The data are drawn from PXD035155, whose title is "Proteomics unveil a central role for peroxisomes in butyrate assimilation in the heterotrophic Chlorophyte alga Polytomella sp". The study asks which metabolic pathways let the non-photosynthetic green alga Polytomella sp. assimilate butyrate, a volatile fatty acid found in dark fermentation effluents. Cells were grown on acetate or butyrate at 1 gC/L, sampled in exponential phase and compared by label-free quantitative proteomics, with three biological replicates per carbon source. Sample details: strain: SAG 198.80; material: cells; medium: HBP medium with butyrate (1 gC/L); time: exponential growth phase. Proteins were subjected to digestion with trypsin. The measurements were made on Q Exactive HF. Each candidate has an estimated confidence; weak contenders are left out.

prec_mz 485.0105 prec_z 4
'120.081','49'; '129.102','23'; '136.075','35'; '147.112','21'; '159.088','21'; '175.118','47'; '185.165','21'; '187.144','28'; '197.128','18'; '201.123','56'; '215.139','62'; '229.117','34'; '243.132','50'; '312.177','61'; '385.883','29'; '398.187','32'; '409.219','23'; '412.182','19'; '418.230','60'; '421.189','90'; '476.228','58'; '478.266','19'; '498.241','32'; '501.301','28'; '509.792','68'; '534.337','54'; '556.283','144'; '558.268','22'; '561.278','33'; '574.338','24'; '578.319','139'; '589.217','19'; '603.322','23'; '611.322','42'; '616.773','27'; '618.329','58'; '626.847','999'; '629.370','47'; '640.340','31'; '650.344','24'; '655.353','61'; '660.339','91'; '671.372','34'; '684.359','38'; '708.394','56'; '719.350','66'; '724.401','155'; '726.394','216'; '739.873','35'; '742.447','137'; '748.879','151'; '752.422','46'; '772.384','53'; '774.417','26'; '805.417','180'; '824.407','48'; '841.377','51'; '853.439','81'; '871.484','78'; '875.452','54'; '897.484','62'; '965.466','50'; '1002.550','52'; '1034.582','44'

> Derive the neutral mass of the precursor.
Multiplying (m/z − 1.00728) by 4 gives a neutral mass of 1936.013 Da.

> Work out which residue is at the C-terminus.
Arginine, R.

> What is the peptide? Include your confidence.
1. VEVLEDPHNRVDFVLR (confidence 99%)

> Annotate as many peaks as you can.
120.08 = imm F; 175.12 = y1; 201.12 = a2; 229.12 = b2; 385.88 = y9+++; 418.23 = y10+++; 509.79 = y8++; 534.34 = y4; 578.32 = y9++; 618.33 = y10-NH3++; 626.85 = y10++; 684.36 = y11++; 719.35 = int PHNRVD; 739.87 = y12-H2O++; 748.88 = y12++; 805.42 = y13++
Looks chimeric with: EIAVFAYR, charge 2, m/z 484.76; its peaks: 243.13 = b2; 409.22 = y3; 556.28 = y4; 655.35 = y5; 726.39 = y6